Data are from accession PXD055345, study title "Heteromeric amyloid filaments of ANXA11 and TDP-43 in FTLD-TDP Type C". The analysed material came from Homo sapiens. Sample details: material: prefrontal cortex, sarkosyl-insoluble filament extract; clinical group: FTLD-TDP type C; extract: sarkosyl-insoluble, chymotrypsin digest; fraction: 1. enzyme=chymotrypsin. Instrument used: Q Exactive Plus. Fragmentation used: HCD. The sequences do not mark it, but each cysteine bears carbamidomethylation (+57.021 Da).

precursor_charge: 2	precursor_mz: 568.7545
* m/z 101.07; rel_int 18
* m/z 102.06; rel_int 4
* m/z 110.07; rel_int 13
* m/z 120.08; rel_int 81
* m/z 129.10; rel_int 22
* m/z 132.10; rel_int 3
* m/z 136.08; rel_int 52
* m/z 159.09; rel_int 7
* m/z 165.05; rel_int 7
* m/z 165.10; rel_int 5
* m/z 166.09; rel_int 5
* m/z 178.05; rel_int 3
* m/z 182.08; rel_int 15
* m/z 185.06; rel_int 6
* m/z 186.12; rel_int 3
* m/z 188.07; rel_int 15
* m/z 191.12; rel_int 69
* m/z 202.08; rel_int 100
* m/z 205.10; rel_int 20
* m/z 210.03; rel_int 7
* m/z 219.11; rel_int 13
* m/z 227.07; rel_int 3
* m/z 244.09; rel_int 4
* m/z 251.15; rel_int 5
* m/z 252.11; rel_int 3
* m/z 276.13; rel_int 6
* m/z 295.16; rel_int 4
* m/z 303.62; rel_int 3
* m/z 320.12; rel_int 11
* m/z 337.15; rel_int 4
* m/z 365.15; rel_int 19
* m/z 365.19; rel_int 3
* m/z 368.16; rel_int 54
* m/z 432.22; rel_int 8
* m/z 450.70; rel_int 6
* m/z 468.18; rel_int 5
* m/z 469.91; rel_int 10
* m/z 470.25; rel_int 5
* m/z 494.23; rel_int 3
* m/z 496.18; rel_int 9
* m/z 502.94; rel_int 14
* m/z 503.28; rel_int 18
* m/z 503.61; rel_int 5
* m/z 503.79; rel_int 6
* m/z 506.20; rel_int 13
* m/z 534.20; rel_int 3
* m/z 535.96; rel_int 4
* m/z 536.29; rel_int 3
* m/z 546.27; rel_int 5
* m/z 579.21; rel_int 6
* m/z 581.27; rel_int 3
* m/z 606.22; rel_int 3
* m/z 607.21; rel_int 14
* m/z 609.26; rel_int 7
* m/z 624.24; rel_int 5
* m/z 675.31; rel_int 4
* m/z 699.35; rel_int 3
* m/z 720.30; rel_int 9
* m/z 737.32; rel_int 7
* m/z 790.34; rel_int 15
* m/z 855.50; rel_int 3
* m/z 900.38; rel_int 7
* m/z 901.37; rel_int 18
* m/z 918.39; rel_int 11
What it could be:
  AFQDENHLY (confidence 0.99)
Molecular formula: C51H69N13O17
Monoisotopic mass: 1135.4934 Da
Intensity explained: 44%
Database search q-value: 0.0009
Protein: Serine/threonine-protein kinase MRCK beta (CDC42BPB, Q9Y5S2)
Taxon: Homo sapiens
Measured neutral mass: 1135.494 Da
Residues whose order the peaks leave open: A1-F2
Annotation: 182.08 (y1) | 295.16 (y2) | 432.22 (y3) | 546.27 (y4) | 675.31 (y5) | 790.34 (y6) | 918.39 (y7) | 219.11 (b2) | 900.38 (y7-H2O) | 901.37 (y7-NH3) | 450.70 (y7-H2O++) | 191.12 (a2) | 365.19 (NHL internal) | 494.23 (ENHL internal) | 496.18 (DENH internal) | 101.07 (immonium Q) | 102.06 (immonium E) | 110.07 (immonium H) | 120.08 (immonium F) | 136.08 (immonium Y)